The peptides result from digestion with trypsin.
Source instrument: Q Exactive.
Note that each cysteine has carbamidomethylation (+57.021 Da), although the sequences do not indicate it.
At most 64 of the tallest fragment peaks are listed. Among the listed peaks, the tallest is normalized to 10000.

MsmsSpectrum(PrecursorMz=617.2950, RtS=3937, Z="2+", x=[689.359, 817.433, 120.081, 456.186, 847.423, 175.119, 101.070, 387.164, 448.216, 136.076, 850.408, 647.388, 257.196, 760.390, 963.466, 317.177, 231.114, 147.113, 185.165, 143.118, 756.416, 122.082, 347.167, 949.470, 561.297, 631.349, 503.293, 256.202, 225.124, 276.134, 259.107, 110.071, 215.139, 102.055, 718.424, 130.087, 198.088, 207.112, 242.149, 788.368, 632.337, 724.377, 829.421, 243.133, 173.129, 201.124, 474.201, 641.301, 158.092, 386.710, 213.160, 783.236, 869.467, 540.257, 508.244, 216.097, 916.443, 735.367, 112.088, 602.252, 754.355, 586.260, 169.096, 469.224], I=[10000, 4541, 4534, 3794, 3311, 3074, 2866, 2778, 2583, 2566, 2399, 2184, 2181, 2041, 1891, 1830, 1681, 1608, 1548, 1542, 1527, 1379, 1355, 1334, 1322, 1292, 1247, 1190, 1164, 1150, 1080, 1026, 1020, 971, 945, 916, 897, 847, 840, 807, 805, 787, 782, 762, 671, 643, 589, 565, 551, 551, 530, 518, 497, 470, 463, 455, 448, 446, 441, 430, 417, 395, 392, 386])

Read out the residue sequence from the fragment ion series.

Precursor: m/z 617.2950; charge: 2+; neutral mass: 1232.575 Da.

y series, read from the C-terminus, starting from water plus a proton (19.018):
y1 175.119: +156.101 = R
y3 347.167: +172.048 = maybe D + G; order not shown
y4 448.216: +101.049 = T
y5 561.297: +113.081 = L/I
y6 632.337: +71.040 = A
y7 689.359: +57.022 = G
y8 760.390: +71.031 = A
y9 847.423: +87.033 = S
Spacing between the final y ion and MH+: 386.16 = an unread stretch

The b series is read from the N-terminus and starts from a proton (1.007):
b2 259.107: +258.100 = maybe E + E
b3 387.164: +128.057 = Q
b4 474.201: +87.037 = S
b 602.252: +128.051 = maybe Q, or A + G; order not shown

Partial sequence: [gap 258.100]QSAGALT[gap 172.048]R. Each L may be isoleucine.

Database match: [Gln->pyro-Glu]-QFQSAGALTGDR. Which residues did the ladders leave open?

- [Gln->pyro-Glu]-QF: calculated 258.100, observed 258.100
- GD: calculated 172.048, observed 172.048
Calculated mass 1232.579 Da; observed 1232.575 Da.

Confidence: high, 99%
Annotated peaks:
mz,ion
689.36,y7
120.08,immonium F
456.19,b4-H2O
847.42,y9
175.12,y1
101.07,immonium Q
387.16,b3
448.22,y4
760.39,y8
231.11,a2
347.17,y3
561.30,y5
276.13,internal FQ
259.11,b2
215.14,internal LT
198.09,internal QS-H2O
242.15,internal GAL
632.34,y6
829.42,y9-H2O
474.20,b4
158.09,y1-NH3
216.10,internal QS
112.09,immonium R-NH3
602.25,b6